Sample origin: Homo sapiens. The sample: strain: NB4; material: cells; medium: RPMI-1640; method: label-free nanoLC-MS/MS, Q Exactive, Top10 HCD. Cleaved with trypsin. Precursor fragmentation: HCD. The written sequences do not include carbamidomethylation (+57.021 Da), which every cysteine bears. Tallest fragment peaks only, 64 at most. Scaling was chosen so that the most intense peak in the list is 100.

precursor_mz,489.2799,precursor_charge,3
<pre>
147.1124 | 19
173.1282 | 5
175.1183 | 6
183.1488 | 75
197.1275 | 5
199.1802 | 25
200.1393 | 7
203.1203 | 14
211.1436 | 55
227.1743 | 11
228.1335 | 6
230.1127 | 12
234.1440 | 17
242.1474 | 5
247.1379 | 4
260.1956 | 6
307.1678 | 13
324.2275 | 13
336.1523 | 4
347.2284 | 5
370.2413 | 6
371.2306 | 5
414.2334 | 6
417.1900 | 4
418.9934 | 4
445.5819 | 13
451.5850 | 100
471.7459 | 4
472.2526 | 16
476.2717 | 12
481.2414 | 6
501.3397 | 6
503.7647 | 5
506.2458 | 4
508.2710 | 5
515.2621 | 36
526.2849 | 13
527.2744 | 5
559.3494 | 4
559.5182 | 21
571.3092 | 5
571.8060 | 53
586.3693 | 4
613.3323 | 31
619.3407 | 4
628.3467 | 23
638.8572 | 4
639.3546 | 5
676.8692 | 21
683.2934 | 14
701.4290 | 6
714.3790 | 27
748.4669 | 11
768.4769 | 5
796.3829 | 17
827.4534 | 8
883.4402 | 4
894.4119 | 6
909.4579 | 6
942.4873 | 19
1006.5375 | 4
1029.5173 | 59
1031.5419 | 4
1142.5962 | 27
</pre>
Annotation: y1 = 147.1124, y2 = 234.1440, y3 = 347.2284, y4 = 476.2717, y5 = 613.3323, y5++ = 307.1678, y6 = 714.3790, y7 = 827.4534, y7++ = 414.2334, y8 = 942.4873, y8++ = 471.7459, y9 = 1029.5173, y9++ = 515.2621, y10 = 1142.5962, y10++ = 571.8060, y11++ = 628.3467, y12++ = 676.8692, y12+++ = 451.5850, b2 = 211.1436, b3 = 324.2275, y11-H2O++ = 619.3407, a2 = 183.1488, internal LL-CO = 199.1802, internal LL = 227.1743, internal LTHQ[Deamidated] = 481.2414, internal PLLSD = 526.2849
Top hit: IPLLSDLTHQ[Deamidated]ISK
Estimated confidence: 0.99
Alternatives: -
Calculated monoisotopic mass: 1464.8188 Da | Mass error: -0.6 ppm | Backbone bonds with an ion: 12 of 12 | Source protein: Peroxiredoxin-4 (PRDX4, Q13162) | Location: 174-186 | Stretches of unproven order: none